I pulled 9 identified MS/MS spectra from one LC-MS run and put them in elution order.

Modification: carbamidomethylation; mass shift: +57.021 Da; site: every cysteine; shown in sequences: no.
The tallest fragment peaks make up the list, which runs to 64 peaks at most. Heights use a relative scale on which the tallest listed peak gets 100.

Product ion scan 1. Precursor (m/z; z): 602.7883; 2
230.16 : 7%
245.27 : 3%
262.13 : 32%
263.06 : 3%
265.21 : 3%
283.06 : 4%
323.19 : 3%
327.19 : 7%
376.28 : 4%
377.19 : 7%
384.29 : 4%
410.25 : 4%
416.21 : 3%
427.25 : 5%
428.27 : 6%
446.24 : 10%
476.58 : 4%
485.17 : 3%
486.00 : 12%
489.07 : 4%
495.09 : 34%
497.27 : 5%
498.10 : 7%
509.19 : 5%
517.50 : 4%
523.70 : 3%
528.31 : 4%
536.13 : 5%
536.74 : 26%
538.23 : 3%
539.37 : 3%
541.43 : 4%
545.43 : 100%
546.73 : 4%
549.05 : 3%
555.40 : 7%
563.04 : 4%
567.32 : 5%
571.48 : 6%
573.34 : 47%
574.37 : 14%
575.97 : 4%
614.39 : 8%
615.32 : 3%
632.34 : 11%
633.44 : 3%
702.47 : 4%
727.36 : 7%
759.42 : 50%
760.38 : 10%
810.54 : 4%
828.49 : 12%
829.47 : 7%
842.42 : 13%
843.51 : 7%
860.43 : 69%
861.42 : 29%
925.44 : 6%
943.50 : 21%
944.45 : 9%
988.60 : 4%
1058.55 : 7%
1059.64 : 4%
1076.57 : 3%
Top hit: DTKTGEPVDDK 99%
Annotated peaks:
262.13: y2
327.19: b3-18
377.19: y3
428.27: b4-18
446.24: b4
486.00: y9-18^2
495.09: y9^2
545.43: y10^2
555.40: y5-18
573.34: y5
574.37: y5 13C
614.39: b6-18
632.34: b6
633.44: b6 13C
702.47: y6
759.42: y7
760.38: y7 13C
810.54: b8-18
828.49: b8
829.47: b8 13C
842.42: y8-18
860.43: y8
861.42: y8 13C
925.44: b9-18
943.50: b9
944.45: b9 13C
988.60: y9
1058.55: b10
1059.64: b10 13C

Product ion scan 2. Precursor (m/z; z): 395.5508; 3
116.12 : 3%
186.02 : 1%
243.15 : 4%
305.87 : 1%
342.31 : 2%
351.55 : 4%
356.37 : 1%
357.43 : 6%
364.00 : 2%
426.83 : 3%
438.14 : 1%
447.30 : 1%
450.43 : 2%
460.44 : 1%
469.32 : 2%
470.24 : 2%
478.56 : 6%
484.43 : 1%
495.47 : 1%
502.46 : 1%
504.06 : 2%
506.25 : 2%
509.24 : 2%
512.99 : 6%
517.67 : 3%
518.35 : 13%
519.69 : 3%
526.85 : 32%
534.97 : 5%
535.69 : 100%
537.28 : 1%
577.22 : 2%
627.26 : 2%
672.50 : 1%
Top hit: DGRALNKSINP 90%
Annotated peaks:
116.12: y1
478.56: b9^2
535.69: y10^2 or b10^2

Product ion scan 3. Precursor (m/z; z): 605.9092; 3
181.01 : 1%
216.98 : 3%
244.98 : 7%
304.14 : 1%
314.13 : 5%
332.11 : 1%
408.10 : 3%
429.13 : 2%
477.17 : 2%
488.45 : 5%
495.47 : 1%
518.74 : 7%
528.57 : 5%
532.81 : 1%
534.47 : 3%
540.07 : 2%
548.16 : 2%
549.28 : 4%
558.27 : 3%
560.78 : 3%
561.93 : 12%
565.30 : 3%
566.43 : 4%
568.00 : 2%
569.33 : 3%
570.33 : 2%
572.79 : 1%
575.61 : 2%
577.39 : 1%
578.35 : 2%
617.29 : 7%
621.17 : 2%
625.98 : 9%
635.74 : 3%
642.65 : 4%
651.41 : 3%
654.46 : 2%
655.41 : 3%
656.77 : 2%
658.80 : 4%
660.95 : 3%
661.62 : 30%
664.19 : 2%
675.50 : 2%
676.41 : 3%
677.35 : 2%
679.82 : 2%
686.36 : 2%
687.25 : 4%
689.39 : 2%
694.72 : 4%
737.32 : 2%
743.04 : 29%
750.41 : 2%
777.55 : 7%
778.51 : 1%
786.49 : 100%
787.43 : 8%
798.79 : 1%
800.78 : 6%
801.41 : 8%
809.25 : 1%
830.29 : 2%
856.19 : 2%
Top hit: DESYAQFCKEEDASH 99%
Annotated peaks:
244.98: b2
429.13: y4
477.17: b4-18
488.45: y8^2
558.27: y5
561.93: y9^2
565.30: b9^2
566.43: b5
625.98: y10^2
661.62: y11^2
687.25: y6
743.04: y12^2 or b12-18^2
786.49: y13^2

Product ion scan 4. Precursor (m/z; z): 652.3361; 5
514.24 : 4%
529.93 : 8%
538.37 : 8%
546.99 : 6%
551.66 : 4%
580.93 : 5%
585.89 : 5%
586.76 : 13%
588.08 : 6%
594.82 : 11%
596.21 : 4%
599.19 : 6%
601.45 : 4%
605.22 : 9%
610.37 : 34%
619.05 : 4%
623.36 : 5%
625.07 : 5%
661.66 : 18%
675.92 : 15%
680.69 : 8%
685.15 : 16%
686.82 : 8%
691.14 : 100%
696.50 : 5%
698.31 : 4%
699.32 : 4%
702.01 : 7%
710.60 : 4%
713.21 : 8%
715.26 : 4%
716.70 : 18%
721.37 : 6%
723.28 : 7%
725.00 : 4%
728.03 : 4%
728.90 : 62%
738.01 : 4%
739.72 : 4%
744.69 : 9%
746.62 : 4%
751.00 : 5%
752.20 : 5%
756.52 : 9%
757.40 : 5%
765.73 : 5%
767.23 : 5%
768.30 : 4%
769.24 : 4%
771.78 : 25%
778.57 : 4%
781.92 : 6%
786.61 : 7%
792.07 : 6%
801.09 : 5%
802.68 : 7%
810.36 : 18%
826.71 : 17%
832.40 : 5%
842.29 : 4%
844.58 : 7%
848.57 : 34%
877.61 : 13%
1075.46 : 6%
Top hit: DGSRNVSDDELEIARIQGETFFKTVFRK 90%
Annotated peaks:
538.37: b10^2
594.82: b11^2
610.37: y15^3
680.69: y11^2
691.14: y17^3
728.90: y18^3
744.69: y12^2
771.78: y19^3
778.57: y6
848.57: y21^3
1075.46: b10

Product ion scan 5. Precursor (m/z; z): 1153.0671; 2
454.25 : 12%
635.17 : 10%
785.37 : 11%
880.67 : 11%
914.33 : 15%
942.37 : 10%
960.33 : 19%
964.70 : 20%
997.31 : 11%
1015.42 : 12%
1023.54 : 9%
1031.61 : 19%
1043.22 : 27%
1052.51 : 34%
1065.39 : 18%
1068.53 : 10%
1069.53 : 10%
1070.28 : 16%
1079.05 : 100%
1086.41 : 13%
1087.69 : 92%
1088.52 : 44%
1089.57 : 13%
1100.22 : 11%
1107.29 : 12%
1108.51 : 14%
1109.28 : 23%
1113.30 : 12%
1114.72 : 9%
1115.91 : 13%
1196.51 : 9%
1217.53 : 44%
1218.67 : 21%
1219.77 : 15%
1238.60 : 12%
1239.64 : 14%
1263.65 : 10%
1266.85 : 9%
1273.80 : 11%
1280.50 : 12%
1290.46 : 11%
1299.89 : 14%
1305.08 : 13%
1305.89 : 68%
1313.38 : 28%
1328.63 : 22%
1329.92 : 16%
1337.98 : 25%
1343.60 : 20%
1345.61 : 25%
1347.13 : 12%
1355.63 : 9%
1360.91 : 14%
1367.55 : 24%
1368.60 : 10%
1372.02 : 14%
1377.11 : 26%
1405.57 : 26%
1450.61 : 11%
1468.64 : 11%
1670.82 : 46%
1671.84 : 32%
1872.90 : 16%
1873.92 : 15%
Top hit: DIDYQPEVQPKLSEMVETAL 90%
Annotated peaks:
635.17: b5
942.37: b8-18
960.33: b8
1087.69: b19^2
1217.53: y11
1218.67: y11 13C
1328.63: y12-17
1345.61: y12
1670.82: y15
1671.84: y15 13C
1872.90: b16
1873.92: b16 13C

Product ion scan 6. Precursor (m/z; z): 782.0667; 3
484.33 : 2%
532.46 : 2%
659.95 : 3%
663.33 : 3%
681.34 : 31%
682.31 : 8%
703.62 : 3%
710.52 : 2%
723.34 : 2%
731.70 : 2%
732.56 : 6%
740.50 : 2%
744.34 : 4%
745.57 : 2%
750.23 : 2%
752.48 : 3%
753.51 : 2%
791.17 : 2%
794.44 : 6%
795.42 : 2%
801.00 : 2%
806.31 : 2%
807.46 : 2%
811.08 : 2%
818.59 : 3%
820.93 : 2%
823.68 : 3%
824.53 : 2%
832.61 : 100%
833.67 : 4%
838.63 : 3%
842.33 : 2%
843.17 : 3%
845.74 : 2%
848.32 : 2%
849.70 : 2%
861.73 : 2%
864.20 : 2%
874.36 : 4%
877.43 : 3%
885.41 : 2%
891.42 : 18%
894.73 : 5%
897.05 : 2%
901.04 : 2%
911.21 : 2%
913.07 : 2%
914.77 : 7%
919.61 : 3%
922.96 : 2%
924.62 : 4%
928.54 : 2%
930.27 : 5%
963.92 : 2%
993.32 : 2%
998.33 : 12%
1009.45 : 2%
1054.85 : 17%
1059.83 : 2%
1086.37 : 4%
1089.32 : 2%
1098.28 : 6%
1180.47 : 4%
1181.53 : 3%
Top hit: DKAFTNEQFVKELIPSFLSM 90%
Annotated peaks:
663.33: y6-18
681.34: y6
682.31: y6 13C
794.44: y7
795.42: y7 13C
832.61: b14^2
891.42: y15^2
924.62: b16^2
998.33: b17^2
1054.85: b18^2
1098.28: b19^2
1180.47: b10
1181.53: b10 13C

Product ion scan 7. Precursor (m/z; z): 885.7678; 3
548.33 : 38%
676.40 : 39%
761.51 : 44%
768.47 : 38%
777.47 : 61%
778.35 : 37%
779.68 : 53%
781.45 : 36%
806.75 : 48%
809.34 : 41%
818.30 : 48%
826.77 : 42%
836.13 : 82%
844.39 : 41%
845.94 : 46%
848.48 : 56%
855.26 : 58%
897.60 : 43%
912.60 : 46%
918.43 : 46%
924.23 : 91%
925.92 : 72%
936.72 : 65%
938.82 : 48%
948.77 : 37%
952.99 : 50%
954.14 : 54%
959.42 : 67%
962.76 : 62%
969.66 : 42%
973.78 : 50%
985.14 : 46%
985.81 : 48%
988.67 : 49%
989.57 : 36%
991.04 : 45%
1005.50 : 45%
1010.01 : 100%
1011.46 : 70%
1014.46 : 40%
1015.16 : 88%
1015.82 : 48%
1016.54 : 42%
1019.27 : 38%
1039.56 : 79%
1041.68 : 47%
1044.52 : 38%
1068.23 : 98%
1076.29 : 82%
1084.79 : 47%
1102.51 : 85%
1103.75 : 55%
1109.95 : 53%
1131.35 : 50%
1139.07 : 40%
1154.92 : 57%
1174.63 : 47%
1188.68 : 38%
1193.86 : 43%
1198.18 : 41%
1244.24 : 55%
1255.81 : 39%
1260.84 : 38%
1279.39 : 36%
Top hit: [Acetyl]-MLSIFKNLLGTSEEDGTTQEANSK 90%
Annotated peaks:
548.33: y5
676.40: y6
777.47: y7 or y15^2
1011.46: y19^2
1102.51: b9
1260.84: b11

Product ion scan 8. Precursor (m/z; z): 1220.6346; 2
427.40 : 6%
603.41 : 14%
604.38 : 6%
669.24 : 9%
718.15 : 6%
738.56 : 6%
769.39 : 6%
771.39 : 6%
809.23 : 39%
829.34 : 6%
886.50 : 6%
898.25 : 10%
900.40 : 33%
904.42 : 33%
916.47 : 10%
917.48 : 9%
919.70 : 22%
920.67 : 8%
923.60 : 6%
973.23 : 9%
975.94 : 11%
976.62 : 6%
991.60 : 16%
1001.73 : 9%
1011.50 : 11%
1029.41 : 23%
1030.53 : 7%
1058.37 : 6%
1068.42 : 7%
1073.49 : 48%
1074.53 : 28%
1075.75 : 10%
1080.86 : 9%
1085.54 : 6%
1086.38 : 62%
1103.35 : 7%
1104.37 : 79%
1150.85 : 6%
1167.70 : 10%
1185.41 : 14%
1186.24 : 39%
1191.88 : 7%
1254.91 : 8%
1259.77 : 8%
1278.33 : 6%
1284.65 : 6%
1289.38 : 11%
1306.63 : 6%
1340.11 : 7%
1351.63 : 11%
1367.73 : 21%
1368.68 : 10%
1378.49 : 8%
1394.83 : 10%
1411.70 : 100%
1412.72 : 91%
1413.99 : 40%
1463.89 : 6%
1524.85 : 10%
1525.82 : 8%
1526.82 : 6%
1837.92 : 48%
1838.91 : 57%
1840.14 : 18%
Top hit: DGGLFIPSEIPQLPSGWIEAWK 90%
Annotated peaks:
603.41: b6
604.38: b6 13C
769.39: b8-18
898.25: b9-18
916.47: b9
919.70: y16^2
975.94: y17^2
1011.50: b10-18
1029.41: b10
1030.53: b10 13C
1073.49: y9
1074.53: y9 13C
1367.73: b13
1368.68: b13 13C
1411.70: y12
1412.72: y12 13C
1524.85: y13
1525.82: y13 13C
1837.92: y16
1838.91: y16 13C

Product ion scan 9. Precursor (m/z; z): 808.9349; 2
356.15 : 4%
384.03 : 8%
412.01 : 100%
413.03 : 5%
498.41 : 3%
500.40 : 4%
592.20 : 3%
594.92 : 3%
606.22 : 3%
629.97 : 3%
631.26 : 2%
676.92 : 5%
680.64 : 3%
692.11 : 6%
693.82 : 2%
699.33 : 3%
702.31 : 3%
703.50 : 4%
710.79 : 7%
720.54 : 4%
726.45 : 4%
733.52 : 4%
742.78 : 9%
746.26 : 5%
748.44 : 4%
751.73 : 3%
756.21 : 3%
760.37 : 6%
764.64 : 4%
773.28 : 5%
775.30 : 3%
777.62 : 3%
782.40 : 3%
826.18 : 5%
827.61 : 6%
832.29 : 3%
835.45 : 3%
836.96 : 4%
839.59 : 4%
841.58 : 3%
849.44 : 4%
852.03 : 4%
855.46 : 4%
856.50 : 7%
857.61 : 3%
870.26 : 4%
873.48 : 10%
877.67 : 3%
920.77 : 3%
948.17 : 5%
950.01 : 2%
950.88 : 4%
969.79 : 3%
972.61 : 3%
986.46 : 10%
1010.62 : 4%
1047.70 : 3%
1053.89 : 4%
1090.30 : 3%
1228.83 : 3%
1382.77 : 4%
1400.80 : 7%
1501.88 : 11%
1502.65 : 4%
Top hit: DISTETIILELTATP 90%
Annotated peaks:
631.26: y6
726.45: y7-18
760.37: b7
839.59: y8-18
855.46: b8-18
873.48: b8
986.46: b9
1228.83: b11
1382.77: b13-18
1400.80: b13
1501.88: y14 or b14

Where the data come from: Species: Schizosaccharomyces pombe OY26. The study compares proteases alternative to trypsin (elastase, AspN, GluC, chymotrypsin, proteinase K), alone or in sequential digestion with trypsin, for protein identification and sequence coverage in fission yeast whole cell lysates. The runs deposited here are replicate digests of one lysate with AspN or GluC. Recorded for this sample: strain: oy26; material: whole cell lysate; extract: in-gel digest with AspN. Digestion: Asp-N. Recorded with CID fragmentation (instrument: LTQ Orbitrap Elite). MS2 resolution: low (0.5 m/z tolerance).